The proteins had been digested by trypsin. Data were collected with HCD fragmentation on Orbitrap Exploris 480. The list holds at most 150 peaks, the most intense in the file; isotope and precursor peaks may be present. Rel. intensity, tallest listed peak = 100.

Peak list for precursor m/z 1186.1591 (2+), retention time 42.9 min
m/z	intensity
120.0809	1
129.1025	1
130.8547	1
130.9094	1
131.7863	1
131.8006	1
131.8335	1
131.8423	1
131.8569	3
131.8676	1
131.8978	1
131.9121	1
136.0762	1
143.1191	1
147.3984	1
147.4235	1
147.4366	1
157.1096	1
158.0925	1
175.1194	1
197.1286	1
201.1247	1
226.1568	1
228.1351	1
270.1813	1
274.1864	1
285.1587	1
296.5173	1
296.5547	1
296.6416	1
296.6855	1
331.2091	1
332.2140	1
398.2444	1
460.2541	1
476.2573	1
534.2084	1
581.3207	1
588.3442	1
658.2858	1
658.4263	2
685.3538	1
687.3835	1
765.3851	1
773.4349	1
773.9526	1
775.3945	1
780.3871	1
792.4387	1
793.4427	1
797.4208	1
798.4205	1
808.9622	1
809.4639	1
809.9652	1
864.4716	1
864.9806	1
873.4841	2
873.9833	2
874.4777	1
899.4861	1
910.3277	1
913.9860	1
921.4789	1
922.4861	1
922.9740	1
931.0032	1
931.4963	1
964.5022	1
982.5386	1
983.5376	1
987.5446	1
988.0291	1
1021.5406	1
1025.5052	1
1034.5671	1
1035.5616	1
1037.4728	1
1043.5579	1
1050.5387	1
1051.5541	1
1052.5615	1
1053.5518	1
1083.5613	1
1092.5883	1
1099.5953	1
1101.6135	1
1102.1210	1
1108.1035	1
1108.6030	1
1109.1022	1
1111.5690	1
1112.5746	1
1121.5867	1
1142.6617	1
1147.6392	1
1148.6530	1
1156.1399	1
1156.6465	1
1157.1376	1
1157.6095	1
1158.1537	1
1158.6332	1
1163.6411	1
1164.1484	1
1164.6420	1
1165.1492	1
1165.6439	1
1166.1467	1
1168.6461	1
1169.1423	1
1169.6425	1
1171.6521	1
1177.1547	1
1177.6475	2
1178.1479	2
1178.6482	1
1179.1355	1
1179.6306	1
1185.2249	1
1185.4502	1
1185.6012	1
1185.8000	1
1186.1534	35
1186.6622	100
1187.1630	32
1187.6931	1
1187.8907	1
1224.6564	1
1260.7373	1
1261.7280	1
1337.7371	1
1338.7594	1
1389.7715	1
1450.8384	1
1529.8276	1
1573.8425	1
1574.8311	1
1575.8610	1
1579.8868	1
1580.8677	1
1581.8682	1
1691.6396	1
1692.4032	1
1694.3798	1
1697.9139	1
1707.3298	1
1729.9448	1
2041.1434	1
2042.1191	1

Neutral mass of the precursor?
By the relation M = (m/z − 1.00728) × 2, M is 2370.304 Da.

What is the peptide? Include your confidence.
GIVQLDEARELIIEGFKEGVR
Confidence: 99%

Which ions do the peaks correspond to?
175.1194 is y1 +R | 274.1864 is y2 +V | 331.2091 is y3 +G | 460.2541 is y4 +E | 588.3442 is y5 +K | 792.4387 is y7 +GF | 921.4789 is y8 +E | 1034.5671 is y9 +I | 1147.6392 is y10 +I | 1260.7373 is y11 +L | 1389.7715 is y12 +E | 773.4349 is y13 2+ +R | 808.9622 is y14 2+ +A | 873.4841 is y15 2+ +E | 931.0032 is y16 2+ +D | 987.5446 is y17 2+ +L | 1051.5541 is y18 2+ +Q | 270.1813 is b3 +GIV | 398.2444 is b4 +Q | 982.5386 is b9 | 1111.5690 is b10 +E | 1224.6564 is b11 +L | 1337.7371 is b12 +I | 1450.8384 is b13 +I | 1579.8868 is b14 +E | 157.1096 is y1-H2O | 158.0925 is y1-NH3 | 775.3945 is y7-NH3 | 864.4716 is y15-H2O 2+ | 864.9806 is y15-NH3 2+ | 1092.5883 is y19-NH3 2+ | 964.5022 is b9-H2O | 143.1191 is a2 | 1177.1547 is parent-H2O 2+ | 1177.6475 is parent-NH3 2+ | 1186.1534 is parent 2+ | 120.0809 is immonium F | 332.2140 is y3 isotope | 793.4427 is y7 isotope | 809.4639 is y14 2+ isotope | 809.9652 is y14 2+ 2nd isotope | 873.9833 is y15 2+ isotope | 874.4777 is y15 2+ 2nd isotope | 922.4861 is y8 isotope | 983.5376 is b9 isotope | 1035.5616 is y9 isotope | 1112.5746 is b10 isotope | 1178.1479 is parent-NH3 2+ isotope | 1178.6482 is parent-NH3 2+ 2nd isotope

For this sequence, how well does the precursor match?
Theoretical m/z = 1186.1526, thus error = +5.5 ppm.

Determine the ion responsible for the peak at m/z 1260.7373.
Assignment for m/z 1260.7373: y11, i.e. the last 11 residues (LIIEGFKEGVR), charge 1+.